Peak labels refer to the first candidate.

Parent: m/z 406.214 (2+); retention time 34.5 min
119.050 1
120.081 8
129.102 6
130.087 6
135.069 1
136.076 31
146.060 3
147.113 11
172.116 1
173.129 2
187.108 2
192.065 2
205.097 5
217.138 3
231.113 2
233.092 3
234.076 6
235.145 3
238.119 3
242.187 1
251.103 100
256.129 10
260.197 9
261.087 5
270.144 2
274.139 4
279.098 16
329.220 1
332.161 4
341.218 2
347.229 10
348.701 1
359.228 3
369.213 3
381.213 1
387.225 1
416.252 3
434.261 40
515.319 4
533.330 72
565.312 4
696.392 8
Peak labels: y1 147.11; y2 260.20; y3 347.23; y4 434.26; y5 533.33; y6 696.39; y6^2+ 348.70; b2 279.10; y1-H2O 129.10; y1-NH3 130.09; y2-H2O 242.19; y3-H2O 329.22; y4-H2O 416.25; y5-H2O 515.32; b2-H2O 261.09; a2 251.10; internal VS 187.11; internal VSS-H2O 256.13; internal VSS 274.14; internal VSSL 387.23; immonium Y 136.08
Ranking:
  N(deam)YVSSLK, firm, 99%
Modifications: deamidation on N1; Formula: C36H58N8O13; Calculated monoisotopic mass: 810.4123 Da; Intensity explained: 84%; Bond coverage: 6 of 6; Protein match: Chondroitin sulfate N-acetylgalactosaminyltransferase 1 (CSGALNACT1, Q8TDX6); Neutral mass: 810.413 Da

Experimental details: Species of origin: Homo sapiens. The digest was prepared with trypsin. The fragments were produced by HCD.